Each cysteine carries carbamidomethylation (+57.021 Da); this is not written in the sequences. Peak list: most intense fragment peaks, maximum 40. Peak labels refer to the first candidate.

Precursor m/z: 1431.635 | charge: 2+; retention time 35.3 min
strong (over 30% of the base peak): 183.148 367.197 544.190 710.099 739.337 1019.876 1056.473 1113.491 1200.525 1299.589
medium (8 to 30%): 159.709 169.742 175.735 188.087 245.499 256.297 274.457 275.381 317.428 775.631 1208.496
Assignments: y3 at 367.20; y7 at 739.34; y10 at 1056.47; y11 at 1113.49; y12 at 1200.53; y13 at 1299.59; b5-H2O at 544.19
Leading candidate: STEEDQPIISM(ox)STQVSGPGYGNNSYGK (prob. 0.60)

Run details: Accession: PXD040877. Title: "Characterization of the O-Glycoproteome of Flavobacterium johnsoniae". This one is from Flavobacterium johnsoniae UW101. Sample conditions: strain: UW101; extract: SDS-PAGE gel bands, trypsin digest. enzyme=trypsin. Which instrument? Orbitrap Fusion Lumos.